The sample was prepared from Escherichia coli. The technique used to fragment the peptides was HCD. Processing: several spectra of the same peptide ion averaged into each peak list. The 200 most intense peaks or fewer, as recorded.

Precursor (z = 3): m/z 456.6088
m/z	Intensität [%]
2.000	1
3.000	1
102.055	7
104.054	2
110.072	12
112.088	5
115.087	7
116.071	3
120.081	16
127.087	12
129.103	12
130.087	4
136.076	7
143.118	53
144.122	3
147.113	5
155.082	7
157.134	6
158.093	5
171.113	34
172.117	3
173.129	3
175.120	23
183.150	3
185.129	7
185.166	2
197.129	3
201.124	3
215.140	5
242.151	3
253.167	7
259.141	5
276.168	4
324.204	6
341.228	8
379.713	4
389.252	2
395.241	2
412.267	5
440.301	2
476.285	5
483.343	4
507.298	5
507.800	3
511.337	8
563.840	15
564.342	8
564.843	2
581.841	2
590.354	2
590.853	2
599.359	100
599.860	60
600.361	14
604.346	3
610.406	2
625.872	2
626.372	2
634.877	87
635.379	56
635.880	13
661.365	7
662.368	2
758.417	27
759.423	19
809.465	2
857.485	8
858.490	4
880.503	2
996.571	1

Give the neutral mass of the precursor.
Multiplying (m/z − 1.00728) by 3 gives a neutral mass of 1366.805 Da.

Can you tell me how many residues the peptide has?
14 residues.

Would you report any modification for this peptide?
None to report.

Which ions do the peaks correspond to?
ion	m/z
imm(R-17)	112.088
internal-PG-28	127.087
a2	143.118
a2 iso1	144.122
internal-PG	155.082
internal-AL-28	157.134
y1-17	158.093
b2	171.113
b2 iso1	172.117
internal-SL-28	173.129
y1	175.120
internal-AL	185.129
internal-VP	197.129
internal-SL	201.124
internal-LT	215.140
b3	242.151
y2-17	259.141
y2	276.168
internal-ALR	341.228
y8^2+	379.713
y3	389.252
internal-AALR	412.267
internal-ALRV	440.301
y4	476.285
a5	483.343
y10^2+	507.298
y10^2+ iso1	507.800
b5	511.337
y11^2+	563.840
y11^2+ iso1	564.342
y11^2+ iso2	564.843
y12-18^2+	590.354
y12-18^2+ iso1	590.853
y12^2+	599.359
y12^2+ iso1	599.860
y12^2+ iso2	600.361
y6	604.346
b6	610.406
y13-18^2+	625.872
y13-18^2+ iso1	626.372
y13^2+	634.877
y13^2+ iso1	635.379
y13^2+ iso2	635.880
y7	661.365
y7 iso1	662.368
y8	758.417
y8 iso1	759.423
y9	857.485
y9 iso1	858.490
y10-17	996.571

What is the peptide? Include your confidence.
VAALRVPGGASLTR
Posterior probability: 0.99